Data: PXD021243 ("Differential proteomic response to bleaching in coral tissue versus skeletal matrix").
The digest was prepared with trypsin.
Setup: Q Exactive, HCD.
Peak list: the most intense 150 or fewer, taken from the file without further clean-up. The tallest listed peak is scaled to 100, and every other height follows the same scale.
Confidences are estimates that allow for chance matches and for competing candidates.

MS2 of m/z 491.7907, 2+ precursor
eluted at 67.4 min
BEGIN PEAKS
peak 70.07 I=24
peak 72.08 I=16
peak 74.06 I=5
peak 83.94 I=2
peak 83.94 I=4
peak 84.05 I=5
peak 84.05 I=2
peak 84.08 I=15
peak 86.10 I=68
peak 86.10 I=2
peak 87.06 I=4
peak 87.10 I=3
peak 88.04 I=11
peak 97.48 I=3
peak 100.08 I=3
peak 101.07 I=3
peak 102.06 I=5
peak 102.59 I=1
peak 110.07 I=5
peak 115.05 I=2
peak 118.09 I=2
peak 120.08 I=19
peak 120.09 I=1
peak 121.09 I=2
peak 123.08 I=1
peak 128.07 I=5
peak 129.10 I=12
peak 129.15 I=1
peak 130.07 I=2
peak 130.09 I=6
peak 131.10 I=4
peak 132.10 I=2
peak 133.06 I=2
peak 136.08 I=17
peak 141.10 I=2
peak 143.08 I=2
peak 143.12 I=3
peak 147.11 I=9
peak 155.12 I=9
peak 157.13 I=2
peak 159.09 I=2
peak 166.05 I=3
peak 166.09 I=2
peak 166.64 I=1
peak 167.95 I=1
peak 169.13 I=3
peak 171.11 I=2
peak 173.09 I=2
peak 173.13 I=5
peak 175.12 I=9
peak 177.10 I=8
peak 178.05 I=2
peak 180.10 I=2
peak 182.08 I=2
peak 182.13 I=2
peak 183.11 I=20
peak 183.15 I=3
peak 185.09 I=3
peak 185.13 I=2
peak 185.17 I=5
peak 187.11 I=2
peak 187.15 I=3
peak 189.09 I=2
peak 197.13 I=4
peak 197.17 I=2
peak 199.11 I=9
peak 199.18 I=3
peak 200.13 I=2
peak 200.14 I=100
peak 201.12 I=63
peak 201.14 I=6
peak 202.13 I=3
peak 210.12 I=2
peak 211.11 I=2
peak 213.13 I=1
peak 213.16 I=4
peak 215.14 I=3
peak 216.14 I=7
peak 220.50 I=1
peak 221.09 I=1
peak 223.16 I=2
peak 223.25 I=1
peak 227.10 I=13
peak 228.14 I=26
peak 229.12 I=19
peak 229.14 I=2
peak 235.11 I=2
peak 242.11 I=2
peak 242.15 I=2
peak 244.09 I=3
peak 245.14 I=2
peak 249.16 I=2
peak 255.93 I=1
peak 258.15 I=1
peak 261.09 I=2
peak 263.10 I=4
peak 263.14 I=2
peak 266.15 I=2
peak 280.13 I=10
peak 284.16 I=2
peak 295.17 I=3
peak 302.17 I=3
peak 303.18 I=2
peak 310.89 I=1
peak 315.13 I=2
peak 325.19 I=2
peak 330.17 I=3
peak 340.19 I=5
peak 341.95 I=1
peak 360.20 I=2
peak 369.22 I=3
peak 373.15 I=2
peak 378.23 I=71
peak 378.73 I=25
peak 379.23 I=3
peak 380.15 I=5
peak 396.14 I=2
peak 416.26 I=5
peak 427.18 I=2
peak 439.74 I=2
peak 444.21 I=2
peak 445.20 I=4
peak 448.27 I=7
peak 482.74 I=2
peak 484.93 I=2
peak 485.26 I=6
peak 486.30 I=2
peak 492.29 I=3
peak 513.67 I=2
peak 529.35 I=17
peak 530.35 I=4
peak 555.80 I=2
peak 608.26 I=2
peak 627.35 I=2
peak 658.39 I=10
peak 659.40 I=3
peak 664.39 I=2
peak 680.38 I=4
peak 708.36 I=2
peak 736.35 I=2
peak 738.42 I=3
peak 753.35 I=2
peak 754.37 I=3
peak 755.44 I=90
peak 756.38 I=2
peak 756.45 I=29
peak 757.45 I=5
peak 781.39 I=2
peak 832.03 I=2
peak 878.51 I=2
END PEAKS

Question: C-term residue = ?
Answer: Arginine, R.

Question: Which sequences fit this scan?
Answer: {"NLPELLQR": 0.98}

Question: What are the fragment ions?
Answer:
y1: 175.12
y3: 416.26
y4: 529.35
y5: 658.39
y6: 755.44
y6++: 378.23
b2: 228.14
b3: 325.19
y6-NH3: 738.42
y6-H2O++: 369.22
b2-H2O: 210.12
b2-NH3: 211.11
a1: 87.06
a2: 200.14
PE-CO internal: 199.11
PE internal: 227.10
LQ internal: 242.15
LPE internal: 340.19
Imm-P: 70.07
Imm-E-H2O: 84.05
Imm-L/I: 86.10
Imm-Q: 101.07
Imm-E: 102.06
Imm-L/I isotope: 87.10
a2 isotope: 201.14
b2 isotope: 229.14
y6++ isotope: 378.73
y6++ 2nd isotope: 379.23
y4 isotope: 530.35
y5 isotope: 659.40
y6 isotope: 756.45
y6 2nd isotope: 757.45

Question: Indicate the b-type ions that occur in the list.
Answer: b2 and b3.

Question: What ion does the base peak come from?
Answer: The peak at m/z 200.14 is a2: the first 2 residues (NL), charge 1+, minus CO.